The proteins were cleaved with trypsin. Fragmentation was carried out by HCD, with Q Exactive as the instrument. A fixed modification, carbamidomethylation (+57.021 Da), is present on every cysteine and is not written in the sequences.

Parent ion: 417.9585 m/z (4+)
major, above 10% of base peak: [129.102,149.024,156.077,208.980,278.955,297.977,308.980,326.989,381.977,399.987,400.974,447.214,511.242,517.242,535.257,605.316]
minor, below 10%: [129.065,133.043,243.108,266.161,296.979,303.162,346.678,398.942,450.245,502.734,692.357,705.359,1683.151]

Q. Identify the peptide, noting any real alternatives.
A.
1. KSSMTLGAGGSSPSHKH	high

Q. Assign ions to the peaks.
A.
y1 156.077
y5 605.316
y6 692.357
y6 2+ 346.678
y9 2+ 447.214
y11 2+ 511.242
b3 303.162
b5 535.257
b7 705.359
y2-H2O 266.161
y11-NH3 2+ 502.734
b5-H2O 517.242
internal GAGG 243.108
internal PSHK 450.245

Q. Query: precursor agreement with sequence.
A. The expected m/z is 417.9585, making the error 0.0 ppm.

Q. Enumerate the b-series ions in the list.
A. b3, b5 and b7.

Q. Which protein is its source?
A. Keratin, type II cuticular Hb2 (KRT82, Q9NSB4), residues 497 to 513.